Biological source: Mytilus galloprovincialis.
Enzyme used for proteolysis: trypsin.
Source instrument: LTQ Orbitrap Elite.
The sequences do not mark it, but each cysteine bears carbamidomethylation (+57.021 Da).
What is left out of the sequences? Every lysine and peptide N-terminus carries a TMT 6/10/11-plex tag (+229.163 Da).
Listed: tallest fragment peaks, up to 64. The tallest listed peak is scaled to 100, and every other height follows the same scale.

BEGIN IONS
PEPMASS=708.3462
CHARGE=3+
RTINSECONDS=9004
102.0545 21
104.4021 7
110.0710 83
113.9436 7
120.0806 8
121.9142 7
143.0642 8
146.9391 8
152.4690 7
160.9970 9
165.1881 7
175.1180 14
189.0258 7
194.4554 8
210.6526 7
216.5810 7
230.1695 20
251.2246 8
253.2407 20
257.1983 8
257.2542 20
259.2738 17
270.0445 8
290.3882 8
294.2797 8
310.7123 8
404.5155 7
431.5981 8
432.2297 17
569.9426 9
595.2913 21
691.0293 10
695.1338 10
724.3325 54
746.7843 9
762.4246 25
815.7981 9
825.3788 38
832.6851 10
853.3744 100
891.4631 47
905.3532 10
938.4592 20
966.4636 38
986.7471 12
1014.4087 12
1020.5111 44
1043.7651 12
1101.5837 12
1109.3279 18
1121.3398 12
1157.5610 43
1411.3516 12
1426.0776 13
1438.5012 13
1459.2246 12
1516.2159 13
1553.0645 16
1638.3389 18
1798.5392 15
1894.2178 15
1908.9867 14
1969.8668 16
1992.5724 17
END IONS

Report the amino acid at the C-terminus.
Arginine (R)

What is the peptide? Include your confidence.
SDYEELHEELQQAFR (99%)

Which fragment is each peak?
102.0545: Imm-E
110.0710: Imm-H
120.0806: Imm-F
175.1180: y1
230.1695: whole tag
432.2297: b2
595.2913: b3
724.3325: b4
762.4246: y6
825.3788: a5
853.3744: b5
891.4631: y7
938.4592: a6
966.4636: b6
1020.5111: y8
1157.5610: y9